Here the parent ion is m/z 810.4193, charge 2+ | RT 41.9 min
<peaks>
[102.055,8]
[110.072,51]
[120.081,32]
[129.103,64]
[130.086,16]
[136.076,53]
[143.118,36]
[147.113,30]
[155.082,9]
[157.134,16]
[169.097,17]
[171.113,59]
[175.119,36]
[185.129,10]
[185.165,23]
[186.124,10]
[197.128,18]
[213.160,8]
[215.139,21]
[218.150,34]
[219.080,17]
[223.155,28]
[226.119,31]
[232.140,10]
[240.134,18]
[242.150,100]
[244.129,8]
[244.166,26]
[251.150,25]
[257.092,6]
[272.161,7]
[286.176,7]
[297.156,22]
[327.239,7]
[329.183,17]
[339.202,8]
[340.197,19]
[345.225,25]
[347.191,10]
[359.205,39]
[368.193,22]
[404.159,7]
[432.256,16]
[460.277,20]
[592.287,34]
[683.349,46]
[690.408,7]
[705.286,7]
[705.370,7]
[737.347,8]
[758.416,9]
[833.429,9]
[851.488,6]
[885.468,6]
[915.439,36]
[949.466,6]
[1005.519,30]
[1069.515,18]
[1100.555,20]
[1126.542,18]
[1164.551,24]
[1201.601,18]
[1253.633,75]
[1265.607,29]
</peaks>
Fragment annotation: 147.11: y1 | 218.15: y2 | 347.19: y3 | 460.28: y4 | 949.47: y8 | 1164.55: y10 | 1265.61: y11 | 171.11: b2 | 242.15: b3 | 129.10: y1-H2O | 130.09: y1-NH3 | 329.18: y3-H2O | 885.47: y8-CH4SO | 1100.56: y10-CH4SO | 1201.60: y11-CH4SO | 143.12: a2 | 286.18: ALT internal | 404.16: QM(ox)Q internal | 102.06: immonium E
Putative peptide: GLALTSQM(ox)QDVLEAK, 0.99
Chemical formula: C68H118N18O25S | Theoretical neutral mass: 1618.8236 Da | Intensity explained: 35% | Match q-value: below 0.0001 | From protein: Ras-related protein Rab-44 (RAB44, Q7Z6P3) | Protein positions: 249-263 | Neutral mass: 1618.824 Da | Order taken from the database: G1-L2, S6-Q7, M8-V11
Probably mixed in: VLGENYTLEDEEDSQIC(cam)TVGR [z=3] - 175.12: y1 | 213.16: b2 | 232.14: y2 | 432.26: y4 | 592.29: y5 | 705.37: y6 | 833.43: y7

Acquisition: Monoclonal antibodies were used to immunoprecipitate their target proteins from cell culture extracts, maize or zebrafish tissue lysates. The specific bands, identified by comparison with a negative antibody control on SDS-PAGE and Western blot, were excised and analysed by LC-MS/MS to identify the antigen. Recorded for this sample: material: SDS-PAGE gel band of immunoprecipitate; treatment: immunoprecipitation with monoclonal antibody; extract: antibody pull-down, in-gel digest. Digestion: trypsin. Fragmentation was done with HCD.